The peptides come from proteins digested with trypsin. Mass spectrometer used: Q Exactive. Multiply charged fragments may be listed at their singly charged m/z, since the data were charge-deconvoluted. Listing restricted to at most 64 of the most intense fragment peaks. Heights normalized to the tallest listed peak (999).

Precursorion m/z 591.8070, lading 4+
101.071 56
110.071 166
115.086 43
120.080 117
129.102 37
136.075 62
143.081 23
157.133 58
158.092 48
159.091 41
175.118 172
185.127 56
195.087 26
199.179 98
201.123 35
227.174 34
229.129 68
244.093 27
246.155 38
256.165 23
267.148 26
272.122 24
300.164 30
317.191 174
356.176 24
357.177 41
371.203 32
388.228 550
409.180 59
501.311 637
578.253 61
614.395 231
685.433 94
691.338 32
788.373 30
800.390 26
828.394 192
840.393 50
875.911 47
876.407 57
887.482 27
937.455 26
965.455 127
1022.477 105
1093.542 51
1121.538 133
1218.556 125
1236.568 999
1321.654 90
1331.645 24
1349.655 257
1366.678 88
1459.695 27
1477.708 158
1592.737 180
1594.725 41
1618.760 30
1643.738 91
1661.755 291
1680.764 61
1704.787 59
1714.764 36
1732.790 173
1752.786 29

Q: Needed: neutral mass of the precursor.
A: A neutral mass of 2363.199 Da follows from (m/z − 1.00728) × 4.

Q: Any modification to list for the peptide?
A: No, there is none to report.

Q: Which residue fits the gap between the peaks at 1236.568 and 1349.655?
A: A difference of 113.087 is observed; it matches leucine or isoleucine (L/I), residue mass 113.084.

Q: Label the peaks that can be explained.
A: 175.118 -> y1, 246.155 -> y2, 317.191 -> y3, 388.228 -> y4, 501.311 -> y5, 614.395 -> y6, 685.433 -> y7, 887.482 -> y9, 578.253 -> b4, 691.338 -> b5, 828.394 -> b6, 965.455 -> b7, 1022.477 -> b8, 1121.538 -> b9, 1236.568 -> b10, 1349.655 -> b11, 1477.708 -> b12, 1592.737 -> b13, 840.393 -> b14++, 875.911 -> b15++, 158.092 -> y1-NH3, 229.129 -> y2-NH3, 300.164 -> y3-NH3, 371.203 -> y4-NH3, 1218.556 -> b10-H2O, 1331.645 -> b11-H2O, 1459.695 -> b12-H2O, 1661.755 -> b14-H2O, 1732.790 -> b15-H2O, 937.455 -> a7, 1093.542 -> a9, 1321.654 -> a11, 115.086 -> int AA-CO, 143.081 -> int AA, 157.133 -> int AI-CO, 185.127 -> int AI, 195.087 -> int HG, 199.179 -> int II-CO, 227.174 -> int II, 244.093 -> int QD, 256.165 -> int IAA, 272.122 -> int GVD, 357.177 -> int DIQ, 409.180 -> int HGVD, 101.071 -> imm(Q), 110.071 -> imm(H), 136.075 -> imm(Y), 876.407 -> b15++ M+1

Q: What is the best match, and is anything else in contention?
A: ERYELHHGVDIQDSAIIAAAR
Confidence in the match: high
Other candidates: none in contention

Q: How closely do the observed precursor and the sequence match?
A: The deviation from the calculated m/z of 591.8068 is +0.3 ppm.